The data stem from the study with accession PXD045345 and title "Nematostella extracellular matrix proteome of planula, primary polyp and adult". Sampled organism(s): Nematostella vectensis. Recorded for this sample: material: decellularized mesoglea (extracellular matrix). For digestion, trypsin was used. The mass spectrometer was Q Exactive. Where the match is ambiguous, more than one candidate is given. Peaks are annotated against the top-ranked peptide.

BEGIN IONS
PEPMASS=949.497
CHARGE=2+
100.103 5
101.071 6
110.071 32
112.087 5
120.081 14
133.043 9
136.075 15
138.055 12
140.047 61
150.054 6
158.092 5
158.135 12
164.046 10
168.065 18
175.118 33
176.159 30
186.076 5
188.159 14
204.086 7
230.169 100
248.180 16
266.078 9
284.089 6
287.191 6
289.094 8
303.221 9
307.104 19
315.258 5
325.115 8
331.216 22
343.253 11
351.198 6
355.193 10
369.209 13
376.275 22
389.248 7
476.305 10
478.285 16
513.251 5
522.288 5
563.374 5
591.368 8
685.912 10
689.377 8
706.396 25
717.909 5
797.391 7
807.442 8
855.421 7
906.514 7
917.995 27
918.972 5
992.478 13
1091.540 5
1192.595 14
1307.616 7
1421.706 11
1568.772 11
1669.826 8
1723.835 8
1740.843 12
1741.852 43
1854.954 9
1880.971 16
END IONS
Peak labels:
175.118,y1
389.248,y3
855.421,y7
992.478,y8
1091.540,y9
1192.595,y10
1307.616,y11
331.216,b1
478.285,b2
591.368,b3
706.396,b4
807.442,b5
906.514,b6
522.288,b7(2+)
158.092,y1-NH3
303.221,a1
563.374,a3
110.071,H immonium
112.087,R-NH3 immonium
120.081,F immonium
136.075,Y immonium
230.169,whole tag
Match: [TMT6plex]-TFIDTVHSYSETIR
Assignment confidence: secure, 99%
Theoretical neutral mass: 1896.9784 Da
Bonds covered: 9 of 13
Protein: Uroporphyrinogen decarboxylase (NEMVEDRAFT_v1g190553, A7SJQ0)
Location: 349-362
Species: Nematostella vectensis
Stretches of unproven order: S8-E11, T12-I13